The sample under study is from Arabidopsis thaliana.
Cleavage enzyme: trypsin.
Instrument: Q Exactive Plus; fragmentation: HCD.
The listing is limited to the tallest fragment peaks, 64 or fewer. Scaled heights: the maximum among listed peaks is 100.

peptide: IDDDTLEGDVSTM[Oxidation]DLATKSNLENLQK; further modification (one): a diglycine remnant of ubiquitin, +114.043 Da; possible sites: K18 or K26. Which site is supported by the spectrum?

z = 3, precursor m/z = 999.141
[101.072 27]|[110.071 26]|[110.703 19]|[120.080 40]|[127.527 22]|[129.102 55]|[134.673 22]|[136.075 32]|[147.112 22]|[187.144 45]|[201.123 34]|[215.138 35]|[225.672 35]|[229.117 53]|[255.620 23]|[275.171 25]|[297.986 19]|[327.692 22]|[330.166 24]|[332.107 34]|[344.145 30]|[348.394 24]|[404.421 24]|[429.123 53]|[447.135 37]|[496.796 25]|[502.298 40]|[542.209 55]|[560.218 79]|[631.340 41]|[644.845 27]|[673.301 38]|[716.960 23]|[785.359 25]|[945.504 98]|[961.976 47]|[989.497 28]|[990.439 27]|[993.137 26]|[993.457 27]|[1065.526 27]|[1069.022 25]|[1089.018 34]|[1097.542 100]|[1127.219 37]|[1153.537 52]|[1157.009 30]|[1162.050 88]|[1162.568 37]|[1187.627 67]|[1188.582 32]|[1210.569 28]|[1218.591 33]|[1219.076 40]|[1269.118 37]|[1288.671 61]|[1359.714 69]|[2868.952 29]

K18 is the modified position, so the peptide reads IDDDTLEGDVSTM[Oxidation]DLATK[GG]SNLENLQK. Modification at K18 explains y2+ at 275.171, y5+ at 631.340 and y8+ at 945.504; modification at K26 does not.

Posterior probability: 99%
Fragment matches:
* 147.112 = y1+
* 275.171 = y2+
* 502.298 = y4+
* 631.340 = y5+
* 945.504 = y8+
* 1187.627 = y9+
* 1288.671 = y10+
* 644.845 = y10++
* 1359.714 = y11+
* 961.976 = y16++
* 1069.022 = y18++
* 1097.542 = y19++
* 1162.050 = y20++
* 1218.591 = y21++
* 1269.118 = y22++
* 229.117 = b2+
* 344.145 = b3+
* 560.218 = b5+
* 673.301 = b6+
* 129.102 = y1-H2O+
* 1089.018 = y19-NH3++
* 1153.537 = y20-NH3++
* 542.209 = b5-H2O+
* 201.123 = a2+
* 993.137 = parent-H2O+++
* 993.457 = parent-NH3+++
* 187.144 = int TL-CO
* 215.138 = int TL
* 330.166 = int DTL
* 332.107 = int DDT
* 447.135 = int DDDT
* 101.072 = imm(Q)